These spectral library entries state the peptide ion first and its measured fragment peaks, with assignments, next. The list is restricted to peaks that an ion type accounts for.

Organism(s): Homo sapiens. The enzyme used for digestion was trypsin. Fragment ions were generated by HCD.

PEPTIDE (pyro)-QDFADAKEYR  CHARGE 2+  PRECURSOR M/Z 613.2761
120.0806/81 (immonium F)
158.0915/2 (y1-NH3)
175.1184/22 (y1)
191.1169/2 (int(FA-CO))
200.1383/7 (int(AK))
219.1114/4 (int(FA))
321.1532/2 (y2-NH3)
333.6812/39 (y5++)
334.1379/20 (int(DFA))
338.1809/88 (y2)
346.1377/25 (a3)
374.1331/71 (b3)
391.1937/21 (y6++)
417.1769/8 (a4)
426.7122/30 (y7++)
445.1689/29 (b4)
467.2233/60 (y3)
500.2459/41 (y8++)
560.1971/33 (b5)
578.2953/2 (y4-NH3)
595.3176/53 (y4)
604.2717/16 (prec-H2O++)
631.2346/6 (b6)
649.3278/6 (y5-NH3)
666.3540/100 (y5)
763.3670/9 (y6-H2O)
781.3793/86 (y6)
834.4040/5 (y7-H2O)
852.4169/28 (y7)
870.3546/7 (b8-H2O)
888.3702/24 (b8)
1051.4318/2 (b9)
Confidence: confident

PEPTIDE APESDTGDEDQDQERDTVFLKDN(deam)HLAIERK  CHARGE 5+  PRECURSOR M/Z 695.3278
120.0806/43 (immonium F)
129.1020/88 (y1-H2O)
141.1021/66 (a2)
147.1130/21 (y1)
169.0970/54 (b2)
217.0816/23 (int(ES))
227.1022/36 (int(PE))
298.1400/24 (b3)
429.1628/21 (int(PESD))
433.7617/39 (y7++)
491.2776/26 (y8++)
500.1979/20 (b5)
545.3380/39 (y4)
601.2444/24 (b6)
612.8379/26 (y10++)
613.3423/36 (y10++ iso1)
616.3765/100 (y5)
669.3798/35 (y11++)
729.4620/38 (y6)
742.9166/58 (y12++)
773.2927/47 (b8)
819.4224/33 (y20+++)
857.7641/62 (y21+++)
866.5231/23 (y7)
900.7808/23 (y22+++)
939.1190/41 (y23+++)
958.1240/24 (y24+++)
1096.5742/49 (y9)
Confidence: confident

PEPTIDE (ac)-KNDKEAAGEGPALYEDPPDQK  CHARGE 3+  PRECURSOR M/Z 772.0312
129.1026/4 (y1-H2O)
136.0753/9 (immonium Y)
169.0966/5 (int(PA))
226.1190/6 (int(GPA))
275.1704/5 (y2)
310.1390/4 (int(DPP))
487.2509/7 (y4)
521.7394/7 (b10++)
561.2621/4 (b11-H2O++)
566.2975/4 (y5-H2O)
567.2790/4 (y5-NH3)
570.2687/7 (b11++)
584.3035/100 (y5)
596.7837/6 (b12-H2O++)
597.2776/5 (b12-NH3++)
605.7872/18 (b12++)
662.3276/4 (b13++)
689.3154/4 (int(PALYED))
699.3279/7 (y6)
781.3895/4 (b7-H2O)
828.3716/10 (y7)
865.8971/7 (b16++)
967.4461/4 (b9-H2O)
985.4647/4 (b9)
991.4344/29 (y8)
1024.4702/7 (b10-H2O)
1042.4797/7 (b10)
1104.5178/12 (y9)
1175.5541/5 (y10)
1192.5604/4 (b12-H2O)
Confidence: confident

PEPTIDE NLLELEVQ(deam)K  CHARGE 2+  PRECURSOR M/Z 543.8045
129.1026/8 (y1-H2O)
130.0866/4 (y1-NH3)
147.1129/9 (y1)
200.1391/100 (a2)
228.1334/23 (b2)
229.1194/5 (int(EV))
243.1337/27 (int(LE))
276.1566/4 (y2)
341.2187/11 (b3)
342.2036/4 (int(LEV))
375.2236/11 (y3)
504.2761/6 (y4)
617.3471/20 (y5)
728.3802/6 (y6-H2O)
746.3935/35 (y6)
859.4726/45 (y7)
Confidence: confident